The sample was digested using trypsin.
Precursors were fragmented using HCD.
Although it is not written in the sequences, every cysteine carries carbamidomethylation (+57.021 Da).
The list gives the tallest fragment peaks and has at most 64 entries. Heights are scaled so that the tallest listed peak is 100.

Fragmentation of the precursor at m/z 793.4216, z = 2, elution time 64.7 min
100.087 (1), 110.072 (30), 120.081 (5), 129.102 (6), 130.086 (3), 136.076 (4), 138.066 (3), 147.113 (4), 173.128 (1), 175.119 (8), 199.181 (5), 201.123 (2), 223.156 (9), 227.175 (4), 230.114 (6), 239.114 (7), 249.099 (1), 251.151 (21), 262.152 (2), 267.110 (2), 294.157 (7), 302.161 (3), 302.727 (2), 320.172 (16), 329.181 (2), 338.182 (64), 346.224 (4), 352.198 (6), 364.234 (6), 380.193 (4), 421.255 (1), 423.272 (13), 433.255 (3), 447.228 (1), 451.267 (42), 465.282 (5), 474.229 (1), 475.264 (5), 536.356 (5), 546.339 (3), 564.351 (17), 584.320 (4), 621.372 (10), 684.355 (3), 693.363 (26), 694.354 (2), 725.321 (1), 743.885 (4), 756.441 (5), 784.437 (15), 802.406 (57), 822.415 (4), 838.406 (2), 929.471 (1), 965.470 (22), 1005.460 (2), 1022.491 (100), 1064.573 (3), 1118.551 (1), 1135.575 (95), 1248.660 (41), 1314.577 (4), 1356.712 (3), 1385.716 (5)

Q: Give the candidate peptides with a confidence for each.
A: VTHLLGYPTQ[Deamidated]NVSR
Match confidence: 0.98
Not ruled out: none found

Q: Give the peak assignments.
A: immonium H = 110.072, immonium Y = 136.076, a2 = 173.128, y1 = 175.119, LL-CO internal = 199.181, b2 = 201.123, HL-CO internal = 223.156, LL internal = 227.175, TH internal = 239.114, HL internal = 251.151, y2 = 262.152, b3-H2O = 320.172, b3 = 338.182, THL internal = 352.198, HLL internal = 364.234, HLLG internal = 421.255, a4 = 423.272, b4-H2O = 433.255, b4 = 451.267, THLL internal = 465.282, y8-H2O++ = 474.229, y4 = 475.264, a5 = 536.356, b5-H2O = 546.339, b5 = 564.351, b6 = 621.372, y12-H2O++ = 684.355, y12++ = 693.363, y13++ = 743.885, a7 = 756.441, b7 = 784.437, y7 = 802.406, y8 = 965.470, y9-NH3 = 1005.460, y9 = 1022.491, y10-NH3 = 1118.551, y10 = 1135.575, y11 = 1248.660, y12 = 1385.716

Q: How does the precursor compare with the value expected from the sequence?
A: The theoretical m/z is 793.4203, which gives an error of +1.7 ppm.

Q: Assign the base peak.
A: m/z: 1022.491 | Ion: y9 | Description: the last 9 residues (GYPTQNVSR), charge 1+

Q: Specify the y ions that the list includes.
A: y1, y2, y4, y7, y8, y9, y10, y11, y12 and y13.

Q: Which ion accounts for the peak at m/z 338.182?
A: Peak at m/z 338.182, assigned b3: the first 3 residues (VTH), charge 1+.